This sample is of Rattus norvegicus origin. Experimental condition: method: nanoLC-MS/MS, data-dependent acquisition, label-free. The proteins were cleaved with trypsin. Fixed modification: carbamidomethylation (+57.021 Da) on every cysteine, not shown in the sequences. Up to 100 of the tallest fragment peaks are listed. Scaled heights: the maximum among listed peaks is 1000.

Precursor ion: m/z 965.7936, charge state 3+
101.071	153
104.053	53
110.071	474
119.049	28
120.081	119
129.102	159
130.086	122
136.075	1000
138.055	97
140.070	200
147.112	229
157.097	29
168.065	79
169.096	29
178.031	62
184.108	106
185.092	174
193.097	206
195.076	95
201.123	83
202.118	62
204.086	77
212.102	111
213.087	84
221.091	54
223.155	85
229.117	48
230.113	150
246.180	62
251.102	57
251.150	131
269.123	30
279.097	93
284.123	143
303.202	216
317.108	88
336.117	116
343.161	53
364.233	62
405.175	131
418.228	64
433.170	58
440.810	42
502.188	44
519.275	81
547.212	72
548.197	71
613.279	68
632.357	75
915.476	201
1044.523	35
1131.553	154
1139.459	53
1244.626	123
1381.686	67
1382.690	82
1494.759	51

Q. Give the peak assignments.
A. 101.071 (a1), 104.053 (imm. M), 110.071 (imm. H), 129.102 (y1-H2O), 130.086 (y1-NH3), 136.075 (imm. Y), 147.112 (y1), 157.097 (internal GV), 169.096 (internal PA), 193.097 (internal GY-CO), 201.123 (internal LS), 202.118 (a2), 212.102 (b2-H2O), 213.087 (b2-NH3), 221.091 (internal GY), 223.155 (internal LH-CO), 229.117 (internal DL), 230.113 (b2), 246.180 (y2), 251.102 (internal YS), 251.150 (internal LH), 269.123 (b3-H2O), 279.097 (internal YD), 284.123 (internal PAD), 303.202 (y3), 317.108 (internal SND), 336.117 (internal GYD), 343.161 (internal NDL), 364.233 (internal LLH), 418.228 (y4), 433.170 (b4-NH3), 519.275 (y5), 547.212 (b5-H2O), 548.197 (b5-NH3), 613.279 (internal PADITD), 632.357 (y6), 915.476 (y9), 1044.523 (y10), 1131.553 (y11), 1139.459 (b10-H2O), 1244.626 (y12), 1381.686 (y13), 1382.690 (y13 13C), 1494.759 (y14)

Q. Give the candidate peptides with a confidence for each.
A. QTGYDYSNDLMLLHLSEPADITDGVK (99%)

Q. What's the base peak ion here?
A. Identity of m/z 136.075: imm. Y - the immonium ion of tyrosine.